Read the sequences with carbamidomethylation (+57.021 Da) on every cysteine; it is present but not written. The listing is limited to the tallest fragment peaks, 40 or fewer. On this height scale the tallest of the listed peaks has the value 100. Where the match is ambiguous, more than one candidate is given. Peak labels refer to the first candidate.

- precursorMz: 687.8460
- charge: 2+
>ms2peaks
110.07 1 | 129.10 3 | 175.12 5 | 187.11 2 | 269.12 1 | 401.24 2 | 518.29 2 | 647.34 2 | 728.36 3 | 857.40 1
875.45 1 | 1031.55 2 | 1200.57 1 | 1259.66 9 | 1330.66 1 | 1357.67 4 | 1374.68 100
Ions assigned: y1 (175.12) | y4 (518.29) | y5 (647.34) | y7 (875.45) | y8 (1031.55) | y10 (1259.66) | b6 (728.36) | b7 (857.40) | b10 (1200.57) | a2 (187.11) | parent (1374.68)
Proposed peptide: DVERLDELTER
Reliability: 99%
Molecular formula: C56H95N17O23; Calculated mass: 1373.6787 Da; Error: -0.9 ppm; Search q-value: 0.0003; Protein match: Argininosuccinate lyase (NEMVEDRAFT_v1g172052, A7SM51); Location: 166-176; Organism: Nematostella vectensis; Neutral mass: 1373.677 Da

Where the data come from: Sample species: Nematostella vectensis. The protease here was trypsin. Run on Q Exactive. Fragment peaks have been charge-reduced to 1+ wherever their charge could be determined.